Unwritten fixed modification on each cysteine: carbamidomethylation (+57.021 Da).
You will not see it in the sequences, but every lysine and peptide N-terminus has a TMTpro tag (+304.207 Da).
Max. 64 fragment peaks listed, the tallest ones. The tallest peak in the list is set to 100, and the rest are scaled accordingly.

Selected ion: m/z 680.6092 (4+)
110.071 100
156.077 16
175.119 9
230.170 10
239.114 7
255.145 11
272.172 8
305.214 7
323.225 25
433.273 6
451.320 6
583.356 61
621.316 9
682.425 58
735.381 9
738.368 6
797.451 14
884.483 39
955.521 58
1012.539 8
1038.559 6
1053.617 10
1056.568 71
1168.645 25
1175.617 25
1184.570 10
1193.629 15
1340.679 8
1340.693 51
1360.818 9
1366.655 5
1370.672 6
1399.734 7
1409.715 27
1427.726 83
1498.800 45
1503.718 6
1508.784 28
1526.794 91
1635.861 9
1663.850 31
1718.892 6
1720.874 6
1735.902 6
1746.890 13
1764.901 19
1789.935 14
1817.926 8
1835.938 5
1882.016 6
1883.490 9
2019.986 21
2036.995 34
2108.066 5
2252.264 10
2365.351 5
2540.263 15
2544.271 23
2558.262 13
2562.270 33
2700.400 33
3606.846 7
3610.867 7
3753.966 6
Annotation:
m/z 110.071: Imm-H
m/z 1526.794: b9
m/z 1427.726: b8
m/z 1056.568: y10
m/z 583.356: y5
m/z 682.425: y6
m/z 955.521: y9
m/z 1340.693: b7
m/z 1498.800: a9
m/z 884.483: y8
m/z 1663.850: b10
m/z 1508.784: b9-H2O
m/z 1409.715: b8-H2O
m/z 1168.645: b5
m/z 1175.617: y11-H2O
m/z 2019.986: b14-H2O
m/z 1764.901: b11
m/z 1193.629: y11
m/z 797.451: y7
m/z 1746.890: b11-H2O
m/z 255.145: y2-NH3
m/z 1053.617: b4
m/z 1635.861: a10
m/z 175.119: y1
m/z 621.316: b3
m/z 272.172: y2
m/z 1817.926: b12-H2O
m/z 239.114: int HT
m/z 1399.734: a8
m/z 305.214: tag ion
m/z 1038.559: y10-H2O
m/z 1835.938: b12
Best candidate: SNDKDGDSVHTASDVPLTPR
Confidence in the match: high, 99%
Competing matches: none
Molecular formula: C102[13C]14H189N29[15N]4O41
Mass error: +0.3 ppm
Explained intensity: 73%
Bonds covered: 14 of 19
Protein match: Synaptotagmin-17 (Syt17, Q62807)
Location: 66-85
Organism: Rattus norvegicus
Residues whose order the peaks leave open: S1-D3, G6-D7, P16-T18

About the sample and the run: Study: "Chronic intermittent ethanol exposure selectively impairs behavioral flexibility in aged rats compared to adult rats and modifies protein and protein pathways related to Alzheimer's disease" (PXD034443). The sample was prepared from Rattus norvegicus. Recorded for this sample: material: hippocampus; time: young adult (8 weeks old at start); tmt mix: ethanol gavage and water gavage rats; fraction: 17. Digestion was done with trypsin. Recorded on Q Exactive HF.